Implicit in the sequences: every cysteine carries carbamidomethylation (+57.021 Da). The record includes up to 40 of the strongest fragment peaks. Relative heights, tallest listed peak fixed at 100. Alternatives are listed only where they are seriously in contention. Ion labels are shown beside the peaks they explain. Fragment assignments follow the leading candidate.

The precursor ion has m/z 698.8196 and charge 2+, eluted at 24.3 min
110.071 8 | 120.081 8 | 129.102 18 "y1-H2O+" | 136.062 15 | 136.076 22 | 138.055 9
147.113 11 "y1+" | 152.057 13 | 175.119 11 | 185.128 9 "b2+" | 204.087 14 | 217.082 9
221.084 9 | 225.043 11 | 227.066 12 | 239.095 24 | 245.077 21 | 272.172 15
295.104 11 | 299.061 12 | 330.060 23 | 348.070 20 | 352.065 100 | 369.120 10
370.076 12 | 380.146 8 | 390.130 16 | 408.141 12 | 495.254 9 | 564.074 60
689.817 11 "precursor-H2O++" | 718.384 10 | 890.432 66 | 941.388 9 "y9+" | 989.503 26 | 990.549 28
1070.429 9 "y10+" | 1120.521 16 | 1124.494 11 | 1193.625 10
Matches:
#1 LAAAEEESGMSSSK	probable
Modified residues: none | Precursor error: +4.2 ppm | Explained intensity: 9% | Backbone bonds with an ion: 4 of 13 | Taxon: Mus musculus

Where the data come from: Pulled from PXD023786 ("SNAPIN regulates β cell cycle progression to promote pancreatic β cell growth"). The sample is from Mus musculus. The sample: strain: Min6; material: pancreatic beta cell line cells; treatment: anti-Flag pull-down; extract: Flag immunoprecipitation eluate. Proteolysis: trypsin. These are HCD spectra acquired on Orbitrap Fusion Lumos.